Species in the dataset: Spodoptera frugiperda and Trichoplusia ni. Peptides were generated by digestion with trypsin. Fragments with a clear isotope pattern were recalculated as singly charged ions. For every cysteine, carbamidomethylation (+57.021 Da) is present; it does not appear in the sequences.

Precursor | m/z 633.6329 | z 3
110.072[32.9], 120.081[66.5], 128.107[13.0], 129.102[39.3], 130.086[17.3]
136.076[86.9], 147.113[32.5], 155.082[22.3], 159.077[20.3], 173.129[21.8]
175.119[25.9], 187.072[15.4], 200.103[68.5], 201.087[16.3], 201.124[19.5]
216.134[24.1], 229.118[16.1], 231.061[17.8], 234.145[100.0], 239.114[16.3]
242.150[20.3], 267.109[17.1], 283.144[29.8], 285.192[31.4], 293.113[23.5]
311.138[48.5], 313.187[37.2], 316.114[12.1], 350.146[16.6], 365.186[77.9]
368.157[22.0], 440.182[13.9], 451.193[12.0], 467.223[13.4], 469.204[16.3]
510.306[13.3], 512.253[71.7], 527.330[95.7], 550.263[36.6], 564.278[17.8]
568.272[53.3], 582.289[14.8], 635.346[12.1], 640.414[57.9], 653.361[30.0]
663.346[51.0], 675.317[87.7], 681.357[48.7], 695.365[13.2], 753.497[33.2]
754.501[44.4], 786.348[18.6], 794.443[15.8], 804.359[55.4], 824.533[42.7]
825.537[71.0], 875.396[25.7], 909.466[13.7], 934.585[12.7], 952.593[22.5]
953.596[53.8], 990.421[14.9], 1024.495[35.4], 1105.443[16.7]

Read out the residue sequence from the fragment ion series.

With a charge of 3+, the precursor at m/z 633.6329 amounts to 1897.877 Da as a neutral molecule.

The y ions, taken from the C-terminus, build up from water plus a proton (19.018):
y1 147.113: +128.095 = K
y2 234.145: +87.032 = S
y3 365.186: +131.041 = M
y4 512.253: +147.067 = F
y5 675.317: +163.064 = Y
y6 804.359: +129.042 = E
y7 875.396: +71.037 = A
y8 990.421: +115.025 = D
y9 1105.443: +115.022 = D
Whole peptide (MH+) minus the last y ion: 793.44 = a gap (residues unknown)

Stepping through the b ions from the N-terminus, beginning from a proton (1.007):
b2 201.124: +200.117 = perhaps L/I + S, or T + V (order unknown)
b4 467.223: +266.099 = perhaps E + H (order unknown)
b5 568.272: +101.049 = T
b6 681.357: +113.085 = L/I
b7 794.443: +113.086 = L/I
b8 909.466: +115.023 = D
b9 1024.495: +115.029 = D

Combined: [gap 200.117][gap 266.099]TLLDDAEYFMSK. These steps give only the mass of each gap. Mass does not tell L from I, so L stands for either.

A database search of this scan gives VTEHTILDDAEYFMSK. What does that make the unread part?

200.117 = VT (calculated 200.116)
266.099 = EH (calculated 266.102)
The peptide's calculated mass is 1897.877 Da.

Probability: 99%
Annotation:
immonium H	110.072
immonium F	120.081
y1-H2O+	129.102
y1-NH3+	130.086
immonium Y	136.076
y1+	147.113
internal DA-CO	159.077
a2+	173.129
internal DA	187.072
internal AE	201.087
b2+	201.124
y2-H2O+	216.134
internal LD	229.118
internal DD	231.061
y2+	234.145
internal HT	239.114
internal EH	267.109
internal YF-CO	283.144
internal EY	293.113
internal YF	311.138
internal DAE	316.114
internal TEH-H2O	350.146
y3+	365.186
internal TEH	368.157
internal EYF	440.182
b4+	467.223
internal TEHT	469.204
y4+	512.253
b5-H2O+	550.263
b5+	568.272
a6+	653.361
b6-H2O+	663.346
y5+	675.317
b6+	681.357
y6-H2O+	786.348
b7+	794.443
y6+	804.359
y7+	875.396
b8+	909.466
y8+	990.421
b9+	1024.495
y9+	1105.443